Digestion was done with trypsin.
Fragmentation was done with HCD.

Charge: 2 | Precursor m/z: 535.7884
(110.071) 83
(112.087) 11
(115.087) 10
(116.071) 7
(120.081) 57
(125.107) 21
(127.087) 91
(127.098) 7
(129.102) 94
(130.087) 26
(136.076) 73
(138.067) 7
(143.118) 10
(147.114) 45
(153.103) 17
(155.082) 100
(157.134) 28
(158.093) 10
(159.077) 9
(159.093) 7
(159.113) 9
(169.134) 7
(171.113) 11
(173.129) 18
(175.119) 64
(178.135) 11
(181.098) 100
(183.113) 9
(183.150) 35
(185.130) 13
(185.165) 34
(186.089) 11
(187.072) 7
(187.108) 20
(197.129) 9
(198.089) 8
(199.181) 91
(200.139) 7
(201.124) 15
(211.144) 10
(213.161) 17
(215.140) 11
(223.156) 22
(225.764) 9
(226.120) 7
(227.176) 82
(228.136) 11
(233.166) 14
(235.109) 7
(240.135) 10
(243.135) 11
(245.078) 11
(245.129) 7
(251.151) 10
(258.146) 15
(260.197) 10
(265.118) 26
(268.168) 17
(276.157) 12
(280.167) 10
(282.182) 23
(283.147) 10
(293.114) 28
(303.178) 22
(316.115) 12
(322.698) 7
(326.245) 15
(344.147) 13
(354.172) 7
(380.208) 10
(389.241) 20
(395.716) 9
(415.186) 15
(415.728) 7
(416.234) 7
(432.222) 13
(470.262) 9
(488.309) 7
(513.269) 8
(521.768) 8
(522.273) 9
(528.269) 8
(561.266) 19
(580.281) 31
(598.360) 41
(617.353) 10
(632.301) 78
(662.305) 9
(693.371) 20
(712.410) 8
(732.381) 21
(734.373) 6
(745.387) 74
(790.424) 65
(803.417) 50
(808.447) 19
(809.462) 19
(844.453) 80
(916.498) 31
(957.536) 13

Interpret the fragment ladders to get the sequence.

Charge 2+ and m/z 535.7884 put the neutral mass of the precursor at 1069.562 Da.

With water plus a proton (19.018) as the starting point, the y ladder from the C-terminus reads:
y1 147.114: +128.096 = K
y2 276.157: +129.043 = E
y3 389.241: +113.084 = L/I
y4 488.309: +99.068 = V
y5 617.353: +129.044 = E
y6 732.381: +115.028 = D
y7 803.417: +71.036 = A
y8 916.498: +113.081 = L/I
Intact peptide (MH+) less the final y ion: 154.07 = a gap (could be G + P, in either order)

b series (read from the N-terminus; start 1.007, a proton):
b2 155.082: +154.075 = a gap (could be G + P, in either order)
b3 268.168: +113.086 = L/I

Together the steps give [154.075 Da]LADEVLEK, with each open stretch written as its mass. L is written for L/I.

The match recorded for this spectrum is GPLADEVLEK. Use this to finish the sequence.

154.075 = GP (calculated 154.074)
Its calculated mass is 1069.566 Da, and the precursor gives 1069.562.

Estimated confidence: near certain, 99%
What each peak is: 127.087 (a2), 129.102 (y1-H2O), 130.087 (y1-NH3), 147.114 (y1), 155.082 (b2), 258.146 (y2-H2O), 268.168 (b3), 276.157 (y2), 389.241 (y3), 488.309 (y4), 617.353 (y5), 732.381 (y6), 803.417 (y7), 916.498 (y8)